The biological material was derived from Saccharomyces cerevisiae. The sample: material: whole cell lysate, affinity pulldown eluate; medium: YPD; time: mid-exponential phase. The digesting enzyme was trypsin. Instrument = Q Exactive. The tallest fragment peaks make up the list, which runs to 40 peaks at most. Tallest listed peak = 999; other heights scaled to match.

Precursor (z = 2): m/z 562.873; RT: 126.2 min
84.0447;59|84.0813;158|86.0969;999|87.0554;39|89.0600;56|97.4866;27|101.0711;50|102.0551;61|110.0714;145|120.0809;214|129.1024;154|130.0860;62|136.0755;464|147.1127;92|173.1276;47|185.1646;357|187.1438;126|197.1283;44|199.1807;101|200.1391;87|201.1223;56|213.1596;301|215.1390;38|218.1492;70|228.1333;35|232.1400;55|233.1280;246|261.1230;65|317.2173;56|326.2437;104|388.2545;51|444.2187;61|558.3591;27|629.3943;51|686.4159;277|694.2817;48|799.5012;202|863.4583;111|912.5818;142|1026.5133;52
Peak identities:
84.08,imm K-NH3
86.10,imm L/I
129.10,y1-H2O
130.09,y1-NH3
147.11,y1
185.16,a2
213.16,b2
317.22,y3
326.24,b3
388.25,y4
558.36,y6
629.39,y7
686.42,y8
799.50,y9
912.58,y10
Putative IDs:
  VIIIGAGIAGLK | 0.99
Modified residues: none
Chemical formula: C53H97N13O13
Calculated mass: 1123.7329 Da
Intensity explained: 56%
Bonds covered: 8 of 11
Species: Saccharomyces cerevisiae